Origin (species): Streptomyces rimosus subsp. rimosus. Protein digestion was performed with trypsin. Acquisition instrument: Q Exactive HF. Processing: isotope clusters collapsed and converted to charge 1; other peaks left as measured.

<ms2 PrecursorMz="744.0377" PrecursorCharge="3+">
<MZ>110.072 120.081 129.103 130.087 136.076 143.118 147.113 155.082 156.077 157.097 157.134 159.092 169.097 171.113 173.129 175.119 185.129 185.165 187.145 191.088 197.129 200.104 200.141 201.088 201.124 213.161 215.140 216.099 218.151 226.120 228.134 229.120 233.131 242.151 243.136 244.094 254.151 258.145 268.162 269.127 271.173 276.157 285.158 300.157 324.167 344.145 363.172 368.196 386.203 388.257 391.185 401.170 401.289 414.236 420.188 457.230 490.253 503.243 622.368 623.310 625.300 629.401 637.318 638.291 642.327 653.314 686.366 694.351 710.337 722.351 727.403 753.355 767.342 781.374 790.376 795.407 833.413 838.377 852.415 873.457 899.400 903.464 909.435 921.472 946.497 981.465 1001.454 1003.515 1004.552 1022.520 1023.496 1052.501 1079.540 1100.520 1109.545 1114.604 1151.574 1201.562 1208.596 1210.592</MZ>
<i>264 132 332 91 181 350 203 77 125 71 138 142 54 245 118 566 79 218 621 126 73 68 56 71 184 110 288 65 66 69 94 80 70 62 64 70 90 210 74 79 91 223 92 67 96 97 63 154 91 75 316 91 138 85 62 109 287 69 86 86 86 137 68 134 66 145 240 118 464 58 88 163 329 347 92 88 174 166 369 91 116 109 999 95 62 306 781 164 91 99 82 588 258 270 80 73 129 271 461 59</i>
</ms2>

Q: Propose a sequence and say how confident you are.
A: TISADHQVEAVGIGAAGYVDEK (prob. 0.99)

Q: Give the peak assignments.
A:
* 110.072 = immonium H
* 129.103 = y1-H2O
* 130.087 = y1-NH3
* 136.076 = immonium Y
* 143.118 = int(AV-CO)
* 147.113 = y1
* 157.097 = int(VG)
* 171.113 = int(AV)
* 173.129 = int(IS-CO)
* 187.145 = a2
* 197.129 = b2-H2O
* 200.104 = int(GAA)
* 200.141 = int(QV-CO)
* 201.088 = int(EA)
* 201.124 = int(IS)
* 215.140 = b2
* 228.134 = int(QV)
* 229.120 = int(VE)
* 242.151 = int(IGA)
* 258.145 = y2-H2O
* 276.157 = y2
* 300.157 = int(VEA)
* 344.145 = int(VDE)
* 391.185 = y3
* 490.253 = y4
* 625.300 = b6
* 653.314 = y5
* 710.337 = y6
* 753.355 = b7
* 781.374 = y7
* 852.415 = b8
* 909.435 = y9
* 981.465 = b9
* 1022.520 = y10
* 1052.501 = b10
* 1079.540 = y11
* 1151.574 = b11
* 1208.596 = b12

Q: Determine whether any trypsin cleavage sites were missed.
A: No site was missed.

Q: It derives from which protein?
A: Glucokinase (glkA3, A0ABY3Z9J7), residues 50 to 71.

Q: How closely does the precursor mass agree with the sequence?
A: Expected m/z 744.0377; deviation 0.0 ppm.

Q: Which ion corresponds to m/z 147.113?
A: The peak at m/z 147.113 belongs to y1, i.e. the last residue (K), charge 1+.